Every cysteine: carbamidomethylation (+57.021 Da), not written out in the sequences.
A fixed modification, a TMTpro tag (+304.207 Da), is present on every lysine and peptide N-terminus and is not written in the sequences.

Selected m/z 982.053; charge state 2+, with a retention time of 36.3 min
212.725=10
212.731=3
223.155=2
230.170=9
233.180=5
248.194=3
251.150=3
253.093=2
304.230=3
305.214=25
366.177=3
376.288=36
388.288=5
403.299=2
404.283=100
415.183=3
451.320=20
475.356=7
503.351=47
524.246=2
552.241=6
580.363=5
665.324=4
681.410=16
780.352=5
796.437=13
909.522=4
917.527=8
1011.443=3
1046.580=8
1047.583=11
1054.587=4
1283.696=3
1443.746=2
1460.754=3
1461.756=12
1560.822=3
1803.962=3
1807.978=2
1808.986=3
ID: VVPTTDHIDTEK - 99%
Molecular formula: C74[13C]14H145N17[15N]4O28
Theoretical neutral mass: 1962.0919 Da
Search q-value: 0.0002
Source protein: TIP41-like protein (Tiprl, A2VCX1)
Protein positions: 129-140
Protein's organism: Rattus norvegicus
Observed mass: 1962.091 Da
Fragment ions: 223.155 HI-CO internal | 251.150 HI internal | 253.093 DH internal | 305.214 tag ion | 366.177 DHI internal | 376.288 a1 | 404.283 b1 | 415.183 PTTD internal | 451.320 y1 | 475.356 a2 | 503.351 b2 | 552.241 PTTDH internal | 580.363 y2 | 665.324 PTTDHI internal | 681.410 y3 | 796.437 y4 | 909.522 y5 | 917.527 b6 | 1046.580 y6 | 1047.583 y6 isotope | 1054.587 b7 | 1460.754 y10

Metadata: Source species: Rattus norvegicus. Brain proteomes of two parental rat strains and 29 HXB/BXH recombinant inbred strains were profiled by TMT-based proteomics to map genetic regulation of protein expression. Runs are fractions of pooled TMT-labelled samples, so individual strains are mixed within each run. Sample conditions: material: whole brain. Proteins were subjected to digestion with trypsin. Recorded with HCD fragmentation (instrument: Orbitrap Fusion).